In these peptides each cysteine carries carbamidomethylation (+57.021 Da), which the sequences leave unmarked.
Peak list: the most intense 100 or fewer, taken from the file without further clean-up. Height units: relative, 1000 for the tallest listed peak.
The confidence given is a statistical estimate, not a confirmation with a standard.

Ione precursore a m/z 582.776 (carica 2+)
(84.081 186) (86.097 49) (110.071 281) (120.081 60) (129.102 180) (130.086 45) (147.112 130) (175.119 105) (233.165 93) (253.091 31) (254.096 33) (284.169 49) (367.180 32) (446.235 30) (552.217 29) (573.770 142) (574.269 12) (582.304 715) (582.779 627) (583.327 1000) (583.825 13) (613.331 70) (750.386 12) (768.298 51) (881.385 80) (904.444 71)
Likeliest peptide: [Gln->pyro-Glu]-QTAMHSELHK (confidence 99%)
Chemical formula: C49H77N15O16S
Theoretical neutral mass: 1163.5393 Da
Intensity explained: 48%
Backbone bonds with an ion: 5 of 9
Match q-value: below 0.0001
Precursor neutral mass: 1163.537 Da
Annotation:
precursor^2 582.78
H immonium 110.07
K-NH3 immonium 84.08
y1-H2O 129.10
precursor-H2O^2 573.77
y1 147.11
b8 881.39
y5 613.33
b7 768.30
y2 284.17
L/I immonium 86.10
y1-NH3 130.09
y6-NH3^2 367.18
b5 552.22
y6 750.39
precursor-H2O^2 M+1 574.27

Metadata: Sample species: Pseudomonas putida KT2440. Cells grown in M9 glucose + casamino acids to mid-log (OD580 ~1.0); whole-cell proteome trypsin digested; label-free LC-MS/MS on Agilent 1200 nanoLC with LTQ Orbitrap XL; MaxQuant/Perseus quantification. Protein cleavage by trypsin. Mass spectrometer: LTQ Orbitrap XL.